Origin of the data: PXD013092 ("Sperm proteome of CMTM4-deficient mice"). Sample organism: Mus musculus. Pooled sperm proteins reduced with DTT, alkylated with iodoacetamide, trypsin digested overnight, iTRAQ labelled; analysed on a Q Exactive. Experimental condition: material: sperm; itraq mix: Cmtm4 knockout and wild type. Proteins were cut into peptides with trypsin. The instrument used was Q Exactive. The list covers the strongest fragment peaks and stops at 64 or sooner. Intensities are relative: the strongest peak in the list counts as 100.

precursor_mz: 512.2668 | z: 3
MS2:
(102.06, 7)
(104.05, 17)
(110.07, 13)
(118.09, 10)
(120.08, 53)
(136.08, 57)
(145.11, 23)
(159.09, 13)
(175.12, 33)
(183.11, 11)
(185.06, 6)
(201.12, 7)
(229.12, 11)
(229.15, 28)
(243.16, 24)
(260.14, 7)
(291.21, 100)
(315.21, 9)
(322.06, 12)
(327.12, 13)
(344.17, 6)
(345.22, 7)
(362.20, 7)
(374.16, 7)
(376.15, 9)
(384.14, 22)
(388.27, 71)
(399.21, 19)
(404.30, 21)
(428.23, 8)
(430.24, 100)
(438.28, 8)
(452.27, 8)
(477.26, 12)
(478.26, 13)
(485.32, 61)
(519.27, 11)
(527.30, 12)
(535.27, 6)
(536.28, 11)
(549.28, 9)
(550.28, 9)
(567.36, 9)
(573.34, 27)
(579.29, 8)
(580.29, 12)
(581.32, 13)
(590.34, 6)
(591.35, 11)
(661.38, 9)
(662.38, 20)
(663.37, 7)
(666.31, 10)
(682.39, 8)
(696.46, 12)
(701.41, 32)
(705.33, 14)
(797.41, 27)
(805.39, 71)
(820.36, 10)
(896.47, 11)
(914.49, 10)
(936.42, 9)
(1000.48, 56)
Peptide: [+144.1021]-HGIEFSVISSSEV
Chance of being right: 0.90
Modified residues: an iTRAQ 4-plex tag on the N-terminus
Calculated monoisotopic mass: 1533.7797 Da
Precursor mass error: -0.7 ppm
Intensity explained: 16%
Bond coverage: 4 of 12
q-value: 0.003
Residues the ladder does not order: H1-I3, F5-V7, I8-E12
Annotation:
118.09,y1
452.27,b3
581.32,b4
914.49,b7
229.12,y2-H2O
797.41,b6-H2O
399.21,b6-H2O^2+
896.47,b7-H2O
102.06,E immonium
110.07,H immonium
120.08,F immonium
145.11,intact tag